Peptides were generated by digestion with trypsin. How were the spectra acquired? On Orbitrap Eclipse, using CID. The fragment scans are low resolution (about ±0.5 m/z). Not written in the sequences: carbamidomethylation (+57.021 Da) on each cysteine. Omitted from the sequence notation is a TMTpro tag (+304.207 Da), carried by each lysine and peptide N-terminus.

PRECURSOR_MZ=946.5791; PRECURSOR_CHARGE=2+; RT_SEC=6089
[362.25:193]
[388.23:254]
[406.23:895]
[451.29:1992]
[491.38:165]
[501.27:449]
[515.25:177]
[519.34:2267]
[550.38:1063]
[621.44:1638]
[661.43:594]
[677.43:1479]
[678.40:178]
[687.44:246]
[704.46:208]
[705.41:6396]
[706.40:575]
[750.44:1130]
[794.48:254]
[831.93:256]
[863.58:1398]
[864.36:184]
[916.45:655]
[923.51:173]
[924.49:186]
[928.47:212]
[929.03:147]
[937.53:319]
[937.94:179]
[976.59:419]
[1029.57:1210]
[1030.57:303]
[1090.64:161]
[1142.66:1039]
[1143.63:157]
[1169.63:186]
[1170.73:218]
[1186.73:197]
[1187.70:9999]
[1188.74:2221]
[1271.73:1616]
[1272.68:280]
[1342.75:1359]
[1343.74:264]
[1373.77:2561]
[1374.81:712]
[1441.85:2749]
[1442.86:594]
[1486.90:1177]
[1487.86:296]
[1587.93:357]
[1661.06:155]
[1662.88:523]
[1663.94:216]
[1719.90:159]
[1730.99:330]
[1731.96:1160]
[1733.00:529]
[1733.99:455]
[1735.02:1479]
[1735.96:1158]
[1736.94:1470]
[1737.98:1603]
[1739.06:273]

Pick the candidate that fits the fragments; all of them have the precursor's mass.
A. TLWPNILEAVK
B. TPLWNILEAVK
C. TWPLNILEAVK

Chosen: A (TLWPNILEAVK).

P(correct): 99%
Fragment assignments: 451.29 -> y1; 550.38 -> y2; 621.44 -> y3; 750.44 -> y4; 863.58 -> y5; 976.59 -> y6; 1187.70 -> y8; 1373.77 -> y9; 1486.90 -> y10; 406.23 -> b1; 519.34 -> b2; 705.41 -> b3; 916.45 -> b5; 1029.57 -> b6; 1142.66 -> b7; 1271.73 -> b8; 1342.75 -> b9; 1441.85 -> b10; 1170.73 -> y8-NH3; 501.27 -> b2-H2O; 491.38 -> a2; 677.43 -> a3; 937.53 -> p-H2O 2+; 706.40 -> b3 isotope; 1030.57 -> b6 isotope; 1143.63 -> b7 isotope; 1188.74 -> y8 isotope; 1272.68 -> b8 isotope; 1343.74 -> b9 isotope; 1374.81 -> y9 isotope; 1442.86 -> b10 isotope; 1487.86 -> y10 isotope